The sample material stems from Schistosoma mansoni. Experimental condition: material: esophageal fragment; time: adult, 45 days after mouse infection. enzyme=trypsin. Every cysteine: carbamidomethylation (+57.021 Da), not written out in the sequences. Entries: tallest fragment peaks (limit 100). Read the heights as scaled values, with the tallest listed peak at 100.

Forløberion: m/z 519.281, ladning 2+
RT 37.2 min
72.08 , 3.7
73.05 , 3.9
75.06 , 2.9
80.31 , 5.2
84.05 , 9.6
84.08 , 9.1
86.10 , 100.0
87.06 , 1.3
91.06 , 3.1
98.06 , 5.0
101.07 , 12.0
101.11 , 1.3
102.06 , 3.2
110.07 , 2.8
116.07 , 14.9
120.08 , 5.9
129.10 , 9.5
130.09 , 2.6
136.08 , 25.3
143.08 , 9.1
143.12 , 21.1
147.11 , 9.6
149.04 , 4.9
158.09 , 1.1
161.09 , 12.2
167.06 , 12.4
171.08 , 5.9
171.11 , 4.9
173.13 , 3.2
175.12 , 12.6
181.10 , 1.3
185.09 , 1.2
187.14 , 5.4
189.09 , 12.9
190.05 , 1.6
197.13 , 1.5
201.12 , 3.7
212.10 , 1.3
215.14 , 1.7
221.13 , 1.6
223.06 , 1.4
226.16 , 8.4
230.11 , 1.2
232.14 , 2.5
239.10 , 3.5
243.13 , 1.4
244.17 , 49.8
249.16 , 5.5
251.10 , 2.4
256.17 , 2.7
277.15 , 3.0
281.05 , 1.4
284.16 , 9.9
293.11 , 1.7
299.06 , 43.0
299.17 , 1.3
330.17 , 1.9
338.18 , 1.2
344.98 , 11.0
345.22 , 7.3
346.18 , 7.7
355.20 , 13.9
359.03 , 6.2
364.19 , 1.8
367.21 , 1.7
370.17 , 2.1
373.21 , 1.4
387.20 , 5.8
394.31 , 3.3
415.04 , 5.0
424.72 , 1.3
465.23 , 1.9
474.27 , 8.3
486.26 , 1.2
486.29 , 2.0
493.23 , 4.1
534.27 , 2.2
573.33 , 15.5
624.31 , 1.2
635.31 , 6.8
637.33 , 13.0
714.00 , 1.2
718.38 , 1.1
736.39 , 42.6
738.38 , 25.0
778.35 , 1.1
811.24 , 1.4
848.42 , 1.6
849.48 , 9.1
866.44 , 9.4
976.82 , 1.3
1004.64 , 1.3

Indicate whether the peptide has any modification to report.
No, none.

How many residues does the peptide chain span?
The peptide is 9 residues long.

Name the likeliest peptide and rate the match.
1. STIYSIEPK (firm, 99%)

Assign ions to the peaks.
147.11 y1, 244.17 y2, 373.21 y3, 486.29 y4, 573.33 y5, 736.39 y6, 189.09 b2, 465.23 b4, 129.10 y1-H2O, 130.09 y1-NH3, 226.16 y2-H2O, 355.20 y3-H2O, 718.38 y6-H2O, 171.08 b2-H2O, 284.16 b3-H2O, 161.09 a2, 173.13 int. SI-CO, 187.14 int. TI-CO, 197.13 int. TI-H2O, 201.12 int. SI, 215.14 int. TI, 243.13 int. IE, 249.16 int. IY-CO, 251.10 int. YS, 277.15 int. IY, 330.17 int. SIE, 346.18 int. IYS-H2O, 364.19 int. IYS, 493.23 int. YSIE, 84.05 imm E-H2O, 84.08 imm K-NH3, 86.10 imm L/I, 101.11 imm K, 102.06 imm E, 136.08 imm Y

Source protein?
Putative leucine-rich transmembrane proteins (A0A3Q0KPC2), residues 95 to 103.

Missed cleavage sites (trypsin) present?
None were missed.

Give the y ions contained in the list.
y1, y2, y3, y4, y5 and y6.